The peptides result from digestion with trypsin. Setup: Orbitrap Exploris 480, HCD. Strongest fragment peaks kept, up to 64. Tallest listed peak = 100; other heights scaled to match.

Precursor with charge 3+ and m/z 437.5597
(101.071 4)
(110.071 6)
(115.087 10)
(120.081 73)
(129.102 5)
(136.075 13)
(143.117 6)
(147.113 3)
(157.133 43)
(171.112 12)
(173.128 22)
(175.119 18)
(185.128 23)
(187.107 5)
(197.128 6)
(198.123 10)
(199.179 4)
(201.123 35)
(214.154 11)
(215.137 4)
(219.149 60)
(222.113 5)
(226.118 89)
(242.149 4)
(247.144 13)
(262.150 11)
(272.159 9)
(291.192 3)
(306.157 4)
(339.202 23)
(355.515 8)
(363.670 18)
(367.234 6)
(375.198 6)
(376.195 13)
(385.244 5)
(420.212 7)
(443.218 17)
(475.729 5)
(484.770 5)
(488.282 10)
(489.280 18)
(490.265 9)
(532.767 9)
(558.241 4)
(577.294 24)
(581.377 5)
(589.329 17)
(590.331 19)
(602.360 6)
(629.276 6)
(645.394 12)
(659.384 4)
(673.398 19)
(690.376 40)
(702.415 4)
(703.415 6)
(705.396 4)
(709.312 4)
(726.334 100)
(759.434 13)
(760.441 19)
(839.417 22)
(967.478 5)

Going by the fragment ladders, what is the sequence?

Precursor at m/z 437.5597 and 3+, hence neutral mass 1309.657 Da.

y series, read from the C-terminus, beginning at water plus a proton (19.018):
y1 175.119: +156.101 = R
y2 306.157: +131.038 = M
y3 443.218: +137.061 = H
y4 558.241: +115.023 = D
y5 629.276: +71.035 = A
y6 726.334: +97.058 = P
y7 839.417: +113.083 = L/I
y8 967.478: +128.061 = Q
Spacing between the final y ion and MH+: 343.19 = an unassigned stretch

Together the steps give [gap 343.19]QLPADHMR, with each open stretch written as its mass. Mass does not tell L from I, so L stands for either.

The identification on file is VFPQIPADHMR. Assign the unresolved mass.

343.19 = VFP (calculated 343.190)
Total: 1309.660 Da calculated, 1309.657 Da from the precursor.

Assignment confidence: confident, 99%
Ions assigned: 175.12: y1; 306.16: y2; 443.22: y3; 222.11: y3++; 558.24: y4; 629.28: y5; 726.33: y6; 363.67: y6++; 839.42: y7; 420.21: y7++; 967.48: y8; 532.77: y9++; 355.52: y9+++; 247.14: b2; 709.31: y6-NH3; 475.73: y8-NH3++; 219.15: a2; 339.20: internal PQI; 101.07: Q immonium; 110.07: H immonium; 120.08: F immonium
Probable co-eluting peptide: LGLTIAER [z=2] - 171.11: b2; 375.20: y3; 385.24: b4; 488.28: y4; 589.33: y5; 702.42: y6; 759.43: y7